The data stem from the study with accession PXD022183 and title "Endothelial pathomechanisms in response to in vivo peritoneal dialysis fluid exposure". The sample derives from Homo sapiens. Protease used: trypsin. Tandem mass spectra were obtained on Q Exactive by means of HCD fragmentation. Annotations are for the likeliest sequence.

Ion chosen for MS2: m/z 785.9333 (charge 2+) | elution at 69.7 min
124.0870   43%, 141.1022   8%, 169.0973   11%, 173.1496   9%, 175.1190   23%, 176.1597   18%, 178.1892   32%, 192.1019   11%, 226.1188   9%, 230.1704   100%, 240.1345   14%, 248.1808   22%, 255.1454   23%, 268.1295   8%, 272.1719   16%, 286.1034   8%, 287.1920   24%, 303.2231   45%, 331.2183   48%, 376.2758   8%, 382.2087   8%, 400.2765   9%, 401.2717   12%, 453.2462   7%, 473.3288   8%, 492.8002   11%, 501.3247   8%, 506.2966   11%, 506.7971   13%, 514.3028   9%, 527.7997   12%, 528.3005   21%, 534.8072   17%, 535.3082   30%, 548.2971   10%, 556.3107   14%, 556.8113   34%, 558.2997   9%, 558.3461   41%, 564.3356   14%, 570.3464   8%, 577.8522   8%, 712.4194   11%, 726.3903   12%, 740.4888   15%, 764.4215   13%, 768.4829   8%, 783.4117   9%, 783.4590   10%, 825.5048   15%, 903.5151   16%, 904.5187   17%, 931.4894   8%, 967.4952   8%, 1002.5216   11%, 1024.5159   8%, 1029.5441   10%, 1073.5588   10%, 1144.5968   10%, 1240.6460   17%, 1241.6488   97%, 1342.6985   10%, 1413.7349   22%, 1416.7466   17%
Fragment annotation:
175.1190 → y1 +R
272.1719 → y2 +P
1240.6460 → y13
331.2183 → b1 +(tmt)-T
570.3464 → b4 +PAA
712.4194 → b6 +AA
783.4590 → b7 +A
255.1454 → y2-NH3
303.2231 → a1
400.2765 → a2
230.1704 → whole tag
Proposed peptide: (tmt)-TPAAAAAMNLASPR
Chance of being right: 90%
PTMs: a TMT 6/10/11-plex tag on the N-terminus; Monoisotopic mass: 1569.8500 Da; Intensity explained: 27%; Backbone bonds with an ion: 6 of 13; Protein: Serine/arginine repetitive matrix protein 2 (SRRM2, Q9UQ35); Species: Homo sapiens; Measured neutral mass: 1569.852 Da